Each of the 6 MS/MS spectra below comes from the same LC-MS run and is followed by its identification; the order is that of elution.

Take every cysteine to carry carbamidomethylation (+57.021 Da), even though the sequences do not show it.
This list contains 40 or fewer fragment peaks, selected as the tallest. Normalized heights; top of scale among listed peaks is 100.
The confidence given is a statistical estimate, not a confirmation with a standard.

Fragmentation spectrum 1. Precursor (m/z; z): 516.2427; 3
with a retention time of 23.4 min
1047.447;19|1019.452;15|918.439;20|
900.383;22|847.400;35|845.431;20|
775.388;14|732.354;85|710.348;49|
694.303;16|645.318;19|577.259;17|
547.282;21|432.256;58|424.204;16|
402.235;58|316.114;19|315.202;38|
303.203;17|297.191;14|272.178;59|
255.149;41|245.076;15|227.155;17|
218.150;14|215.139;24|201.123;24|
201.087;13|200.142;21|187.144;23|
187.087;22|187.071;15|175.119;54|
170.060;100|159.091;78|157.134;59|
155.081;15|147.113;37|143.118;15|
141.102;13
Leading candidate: ALEDAEAHYDGTVR (0.90)
Monoisotopic mass: 1545.7059 Da
From protein: DNA-directed RNA polymerase subunit (MMYC01_204131, A0A175WB40)
Stretches of unproven order: A1-E6, G11-V13
Annotated peaks: 157.134 -> a2, 175.119 -> y1, 316.114 -> internal EDA, 424.204 -> y7 2+, 432.256 -> y4, 547.282 -> y5, 710.348 -> y6, 847.400 -> y7, 918.439 -> y8

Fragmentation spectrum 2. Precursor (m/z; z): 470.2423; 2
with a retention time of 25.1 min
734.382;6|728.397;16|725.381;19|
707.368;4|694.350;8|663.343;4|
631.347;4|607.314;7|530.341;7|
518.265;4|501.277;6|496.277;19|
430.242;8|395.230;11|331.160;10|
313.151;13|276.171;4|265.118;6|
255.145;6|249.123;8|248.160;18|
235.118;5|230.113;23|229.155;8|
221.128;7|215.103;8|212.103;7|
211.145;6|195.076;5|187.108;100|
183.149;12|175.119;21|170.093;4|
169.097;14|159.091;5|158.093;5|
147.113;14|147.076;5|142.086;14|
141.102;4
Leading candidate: DVTQTFTK (0.99)
Monoisotopic mass: 938.4709 Da
From protein: ATP synthase subunit alpha (MMYC01_208904, A0A175VRU2)
Stretches of unproven order: D1-V2, T3-Q4
Annotated peaks: 147.113 -> y1, 187.108 -> a2, 212.103 -> internal TQ-H2O, 215.103 -> b2, 221.128 -> internal TF-CO, 230.113 -> internal TQ, 248.160 -> y2, 249.123 -> internal TF, 313.151 -> internal TQT-H2O, 331.160 -> internal TQT, 395.230 -> y3, 496.277 -> y4, 607.314 -> y5-NH3, 707.368 -> y6-H2O, 725.381 -> y6

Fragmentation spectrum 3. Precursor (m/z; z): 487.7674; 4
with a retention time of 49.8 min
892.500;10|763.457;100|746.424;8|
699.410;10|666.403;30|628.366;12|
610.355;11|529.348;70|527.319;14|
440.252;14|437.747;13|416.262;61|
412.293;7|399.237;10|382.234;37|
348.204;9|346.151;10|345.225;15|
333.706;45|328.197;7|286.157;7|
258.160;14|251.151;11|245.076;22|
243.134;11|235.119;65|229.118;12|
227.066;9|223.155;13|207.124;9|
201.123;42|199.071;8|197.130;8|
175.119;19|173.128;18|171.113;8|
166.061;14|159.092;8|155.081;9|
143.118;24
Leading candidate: GLKLDTAEDLEPHIAGLR (0.99)
Monoisotopic mass: 1947.0425 Da
From protein: Ran GTPase-activating protein 1 (MMYC01_202623, A0A175WAI7)
Stretches of unproven order: G1-L2, K3-L4, E8-L10, G16-L17
Annotated peaks: 143.118 -> a2, 171.113 -> b2, 175.119 -> y1, 201.123 -> internal LD-CO, 207.124 -> internal PH-CO, 223.155 -> internal HI-CO, 227.066 -> internal ED-H2O, 229.118 -> internal LD, 235.119 -> internal PH, 243.134 -> internal LE, 245.076 -> internal ED, 251.151 -> internal HI, 328.197 -> y3-NH3, 333.706 -> y6 2+, 345.225 -> y3, 348.204 -> internal PHI, 382.234 -> y7 2+, 399.237 -> y4-NH3, 412.293 -> b4, 416.262 -> y4, 437.747 -> y8-H2O 2+, 527.319 -> b5, 529.348 -> y5, 610.355 -> b6-H2O, 628.366 -> b6, 666.403 -> y6, 699.410 -> b7, 746.424 -> y7-NH3, 763.457 -> y7, 892.500 -> y8

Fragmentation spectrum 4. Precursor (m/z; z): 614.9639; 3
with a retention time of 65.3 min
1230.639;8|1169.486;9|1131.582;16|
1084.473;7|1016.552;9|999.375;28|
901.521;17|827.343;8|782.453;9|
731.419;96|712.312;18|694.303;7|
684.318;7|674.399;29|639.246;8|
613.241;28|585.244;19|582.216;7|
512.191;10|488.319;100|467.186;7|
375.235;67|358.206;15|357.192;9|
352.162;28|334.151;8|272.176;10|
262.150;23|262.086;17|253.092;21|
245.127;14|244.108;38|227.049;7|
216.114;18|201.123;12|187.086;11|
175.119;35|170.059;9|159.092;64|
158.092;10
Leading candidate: TCVDHVDDGLGWILSR (0.99)
Monoisotopic mass: 1841.8730 Da
From protein: Endothelin-converting enzyme 1 (MMYC01_201511, A0A175WEE0)
Stretches of unproven order: T1-C2, V3-H5
Annotated peaks: 158.092 -> y1-NH3, 159.092 -> immonium W, 175.119 -> y1, 201.123 -> internal LS, 216.114 -> internal GW-CO, 244.108 -> internal GW, 245.127 -> y2-NH3, 253.092 -> internal DH, 262.086 -> b2, 262.150 -> y2, 352.162 -> internal VDH, 357.192 -> internal LGW, 358.206 -> y3-NH3, 375.235 -> y3, 467.186 -> internal DHVD, 488.319 -> y4, 512.191 -> internal CVDH, 585.244 -> b11 2+, 613.241 -> b5, 674.399 -> y5, 694.303 -> b6-H2O, 712.312 -> b6, 731.419 -> y6, 827.343 -> b7, 901.521 -> y8, 999.375 -> b9, 1016.552 -> y9, 1131.582 -> y10, 1169.486 -> b11, 1230.639 -> y11

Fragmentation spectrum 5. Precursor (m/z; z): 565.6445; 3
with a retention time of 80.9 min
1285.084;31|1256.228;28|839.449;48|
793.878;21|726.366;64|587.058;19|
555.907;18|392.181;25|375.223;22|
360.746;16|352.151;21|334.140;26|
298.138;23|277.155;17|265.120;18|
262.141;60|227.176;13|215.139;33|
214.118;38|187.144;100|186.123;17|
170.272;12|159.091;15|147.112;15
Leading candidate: TIESVNVIISTYLDK (0.90)
Monoisotopic mass: 1693.9138 Da
From protein: Elongation factor 2 (MMYC01_204380, A0A175W8E2)
Stretches of unproven order: T1-I2, E3-I8, S10-Y12
Annotated peaks: 147.112 -> y1, 186.123 -> internal VN-CO, 187.144 -> a2, 214.118 -> internal VN, 215.139 -> b2, 227.176 -> internal II, 262.141 -> y2, 265.120 -> internal TY, 277.155 -> internal YL, 334.140 -> internal STY-H2O, 352.151 -> internal STY, 375.223 -> y3, 392.181 -> internal YLD, 726.366 -> y6, 839.449 -> y7

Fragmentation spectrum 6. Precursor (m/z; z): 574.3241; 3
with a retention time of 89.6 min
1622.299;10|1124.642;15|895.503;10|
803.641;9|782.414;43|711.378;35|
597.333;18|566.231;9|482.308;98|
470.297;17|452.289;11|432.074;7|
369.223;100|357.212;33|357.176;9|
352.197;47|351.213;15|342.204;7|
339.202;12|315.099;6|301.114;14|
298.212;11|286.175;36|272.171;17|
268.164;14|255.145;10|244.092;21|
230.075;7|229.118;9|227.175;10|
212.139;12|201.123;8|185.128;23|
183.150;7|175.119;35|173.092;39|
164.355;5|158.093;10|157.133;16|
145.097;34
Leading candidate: TALALLDQLANDLPPR (0.99)
Monoisotopic mass: 1719.9519 Da
From protein: Importin subunit beta-4 (MMYC01_200851, A0A175WGT3)
Stretches of unproven order: T1-A2, L6-Q8
Annotated peaks: 145.097 -> a2, 157.133 -> internal AL-CO, 158.093 -> y1-NH3, 173.092 -> b2, 175.119 -> y1, 185.128 -> internal AL, 201.123 -> internal LD-CO, 227.175 -> internal LL, 229.118 -> internal LD, 230.075 -> internal ND, 244.092 -> internal DQ, 255.145 -> y2-NH3, 268.164 -> b3-H2O, 272.171 -> y2, 286.175 -> b3, 298.212 -> internal LAL, 301.114 -> internal AND, 339.202 -> b4-H2O, 342.204 -> internal LLD, 351.213 -> y3-H2O, 352.197 -> y3-NH3, 357.176 -> internal LDQ, 357.212 -> b4, 369.223 -> y3, 452.289 -> b5-H2O, 470.297 -> b5, 482.308 -> y4, 597.333 -> y5, 711.378 -> y6, 782.414 -> y7, 895.503 -> y8, 1124.642 -> b11

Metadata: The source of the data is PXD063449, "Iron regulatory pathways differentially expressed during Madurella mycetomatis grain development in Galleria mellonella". Species of origin: Madurella mycetomatis. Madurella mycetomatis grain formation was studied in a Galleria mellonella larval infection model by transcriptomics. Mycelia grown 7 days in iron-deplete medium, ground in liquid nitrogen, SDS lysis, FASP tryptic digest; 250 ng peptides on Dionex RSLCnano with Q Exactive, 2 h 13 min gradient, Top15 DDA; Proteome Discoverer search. Conditions of this sample: strain: MM55; material: mycelia; treatment: iron limitation; time: 7 days; medium: iron-deplete yeast nitrogen base with glucose and glutamine, pH 6.5; extract: SDS lysate, FASP tryptic digest. The digest was prepared with trypsin. Spectra from Q Exactive, fragmentation method HCD.